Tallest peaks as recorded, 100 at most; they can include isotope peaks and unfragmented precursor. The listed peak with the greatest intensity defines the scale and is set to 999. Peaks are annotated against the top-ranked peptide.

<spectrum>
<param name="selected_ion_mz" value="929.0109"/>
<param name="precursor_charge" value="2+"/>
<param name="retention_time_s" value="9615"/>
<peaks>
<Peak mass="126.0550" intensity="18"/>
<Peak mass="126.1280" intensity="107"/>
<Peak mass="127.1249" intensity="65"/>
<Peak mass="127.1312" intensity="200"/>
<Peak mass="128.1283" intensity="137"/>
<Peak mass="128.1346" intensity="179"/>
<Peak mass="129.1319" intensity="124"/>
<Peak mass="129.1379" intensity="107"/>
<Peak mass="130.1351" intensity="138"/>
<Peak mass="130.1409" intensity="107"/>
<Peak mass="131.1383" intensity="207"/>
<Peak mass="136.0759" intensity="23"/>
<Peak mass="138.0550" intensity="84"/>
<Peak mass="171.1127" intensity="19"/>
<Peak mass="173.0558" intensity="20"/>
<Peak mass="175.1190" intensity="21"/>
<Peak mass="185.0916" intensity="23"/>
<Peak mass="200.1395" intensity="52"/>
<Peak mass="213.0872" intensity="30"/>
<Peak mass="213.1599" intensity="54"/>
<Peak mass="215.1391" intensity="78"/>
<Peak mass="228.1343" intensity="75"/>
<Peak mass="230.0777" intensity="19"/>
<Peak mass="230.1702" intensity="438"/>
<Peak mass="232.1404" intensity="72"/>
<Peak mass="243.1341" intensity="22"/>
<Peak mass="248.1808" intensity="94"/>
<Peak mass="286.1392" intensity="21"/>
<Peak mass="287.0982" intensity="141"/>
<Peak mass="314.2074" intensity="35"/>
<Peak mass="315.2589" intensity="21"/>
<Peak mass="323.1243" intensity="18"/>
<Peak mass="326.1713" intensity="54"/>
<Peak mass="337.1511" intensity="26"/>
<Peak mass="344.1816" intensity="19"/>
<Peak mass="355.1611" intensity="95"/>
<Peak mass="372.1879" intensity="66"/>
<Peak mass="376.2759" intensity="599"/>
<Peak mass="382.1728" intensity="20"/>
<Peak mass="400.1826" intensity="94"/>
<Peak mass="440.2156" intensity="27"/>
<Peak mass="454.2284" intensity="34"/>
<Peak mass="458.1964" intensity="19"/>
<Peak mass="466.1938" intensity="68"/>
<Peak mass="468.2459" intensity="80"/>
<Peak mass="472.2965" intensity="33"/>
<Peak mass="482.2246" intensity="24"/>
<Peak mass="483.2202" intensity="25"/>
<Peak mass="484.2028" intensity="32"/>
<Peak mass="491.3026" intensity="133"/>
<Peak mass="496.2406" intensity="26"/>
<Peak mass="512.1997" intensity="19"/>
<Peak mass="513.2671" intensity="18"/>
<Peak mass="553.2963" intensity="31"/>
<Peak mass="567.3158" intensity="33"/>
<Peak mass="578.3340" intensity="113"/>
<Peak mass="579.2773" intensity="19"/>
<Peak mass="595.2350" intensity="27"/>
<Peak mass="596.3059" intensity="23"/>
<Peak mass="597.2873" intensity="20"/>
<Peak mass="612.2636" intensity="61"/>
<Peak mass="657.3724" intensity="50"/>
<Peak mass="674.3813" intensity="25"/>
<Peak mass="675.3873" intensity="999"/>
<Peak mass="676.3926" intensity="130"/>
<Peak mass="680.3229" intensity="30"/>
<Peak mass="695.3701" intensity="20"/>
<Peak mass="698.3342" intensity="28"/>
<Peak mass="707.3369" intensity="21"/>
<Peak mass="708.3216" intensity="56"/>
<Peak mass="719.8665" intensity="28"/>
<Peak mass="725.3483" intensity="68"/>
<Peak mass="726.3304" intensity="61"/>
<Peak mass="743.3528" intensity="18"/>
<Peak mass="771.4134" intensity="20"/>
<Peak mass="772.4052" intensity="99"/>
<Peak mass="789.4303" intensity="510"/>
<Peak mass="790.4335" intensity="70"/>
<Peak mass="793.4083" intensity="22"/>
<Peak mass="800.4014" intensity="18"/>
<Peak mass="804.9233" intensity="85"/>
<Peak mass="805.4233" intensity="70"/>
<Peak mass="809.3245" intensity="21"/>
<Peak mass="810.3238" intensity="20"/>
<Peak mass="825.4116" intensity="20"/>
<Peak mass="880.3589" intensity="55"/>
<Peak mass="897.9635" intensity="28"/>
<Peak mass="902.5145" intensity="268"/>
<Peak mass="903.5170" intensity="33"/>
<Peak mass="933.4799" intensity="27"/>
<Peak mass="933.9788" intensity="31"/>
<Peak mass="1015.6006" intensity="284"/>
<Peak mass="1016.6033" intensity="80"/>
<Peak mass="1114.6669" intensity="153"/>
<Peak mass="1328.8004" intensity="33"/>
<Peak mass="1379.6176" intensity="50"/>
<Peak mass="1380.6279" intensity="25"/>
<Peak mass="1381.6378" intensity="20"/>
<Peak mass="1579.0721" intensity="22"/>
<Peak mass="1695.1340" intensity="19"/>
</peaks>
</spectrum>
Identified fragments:
126.1280 → reporter
127.1249 → reporter
127.1312 → reporter
128.1283 → reporter
128.1346 → reporter
129.1319 → reporter
129.1379 → reporter
130.1351 → reporter
130.1409 → reporter
131.1383 → reporter
173.0558 → b2
185.0916 → int PS
200.1395 → int NL-CO
213.1599 → int LV
215.1391 → int TL
228.1343 → int NL
230.0777 → int DN
230.1702 → whole tag
243.1341 → int LE
287.0982 → b3
314.2074 → int TLV
326.1713 → int LET-H2O
344.1816 → int LET
372.1879 → a4
376.2759 → y1
382.1728 → b4-H2O
400.1826 → b4
491.3026 → y2
512.1997 → b5-NH3
578.3340 → y3
612.2636 → b6-H2O
657.3724 → y4-H2O
675.3873 → y4
676.3926 → y4 isotope
725.3483 → b7-H2O
726.3304 → b7-NH3
743.3528 → b7
771.4134 → y5-H2O
772.4052 → y5-NH3
789.4303 → y5
790.4335 → y5 isotope
902.5145 → y6
903.5170 → y6 isotope
1015.6006 → y7
1016.6033 → y7 isotope
1114.6669 → y8
1328.8004 → y10
Candidates, best first:
- GDNLETLVLLNPSDK[TMT6plex]: firm, 99%
Formula: C78[13C]4H138N19[15N]O28
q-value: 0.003
Protein: Microtubule-associated protein 1S (MAP1S, Q66K74)
Position in protein: 82-96
Organism: Homo sapiens
Neutral mass: 1856.007 Da

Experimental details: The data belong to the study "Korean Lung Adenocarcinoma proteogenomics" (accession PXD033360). Taxonomy: Homo sapiens. Experimental condition: material: lung tissue; clinical group: never-smoker lung adenocarcinoma without EGFR or ALK alteration; extract: tryptic peptides, high-pH reversed-phase fraction, global proteome; fraction: 3. Protease for the digest: trypsin. Tandem mass spectra were obtained on Q Exactive by means of HCD fragmentation.